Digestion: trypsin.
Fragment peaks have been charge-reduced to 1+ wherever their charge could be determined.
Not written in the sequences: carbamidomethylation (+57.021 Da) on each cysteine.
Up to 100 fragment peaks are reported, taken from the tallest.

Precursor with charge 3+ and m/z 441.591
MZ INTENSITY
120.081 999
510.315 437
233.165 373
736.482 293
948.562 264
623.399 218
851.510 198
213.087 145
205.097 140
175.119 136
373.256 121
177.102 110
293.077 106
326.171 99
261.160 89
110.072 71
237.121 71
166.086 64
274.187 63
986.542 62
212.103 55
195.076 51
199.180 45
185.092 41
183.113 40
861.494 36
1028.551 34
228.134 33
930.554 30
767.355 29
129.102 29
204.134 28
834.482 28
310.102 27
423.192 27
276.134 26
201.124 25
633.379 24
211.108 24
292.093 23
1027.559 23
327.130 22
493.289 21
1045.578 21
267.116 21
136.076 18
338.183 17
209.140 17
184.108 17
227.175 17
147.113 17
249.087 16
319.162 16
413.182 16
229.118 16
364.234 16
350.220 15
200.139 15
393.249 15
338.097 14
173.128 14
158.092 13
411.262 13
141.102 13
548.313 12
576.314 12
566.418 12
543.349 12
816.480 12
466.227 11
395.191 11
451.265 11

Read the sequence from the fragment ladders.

Taking the precursor at m/z 441.591 with its charge of 3+, we get a neutral mass of 1321.751 Da.

y series | from C-terminus | start H2O + H+ (19.018):
y1 175.119: +156.101 = R
y2 274.187: +99.068 = V
y3 373.256: +99.069 = V
y4 510.315: +137.059 = H
y5 623.399: +113.084 = L/I
y6 736.482: +113.083 = L/I
y7 851.510: +115.028 = D
y8 948.562: +97.052 = P
Intact peptide (MH+) less the final y ion: 374.20 = a stretch that the mass alone does not identify

Result: [374.20]PDLLHVVR, incomplete where a mass is shown. L stands for leucine or isoleucine, which have the same mass.

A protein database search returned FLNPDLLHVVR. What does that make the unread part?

- FLN: calculated 374.195, observed 374.20
Total: 1321.751 Da calculated, 1321.751 Da from the precursor.

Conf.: 99%
Peaks accounted for:
175.119: y1 +R
274.187: y2 +V
373.256: y3 +V
510.315: y4 +H
623.399: y5 +L
736.482: y6 +L
851.510: y7 +D
948.562: y8 +P
261.160: b2 +FL
158.092: y1-NH3
493.289: y4-NH3
834.482: y7-NH3
930.554: y8-H2O
1045.578: y9-NH3
233.165: a2
184.108: internal-NP-CO
185.092: internal-PD-CO
199.180: internal-LL-CO
200.139: internal-LN-CO
201.124: internal-DL-CO
212.103: internal-NP
213.087: internal-PD
227.175: internal-LL
228.134: internal-LN
229.118: internal-DL
326.171: internal-PDL
327.130: internal-NPD
350.220: internal-LHV
364.234: internal-LLH
576.314: internal-PDLLH
110.072: immonium H
120.081: immonium F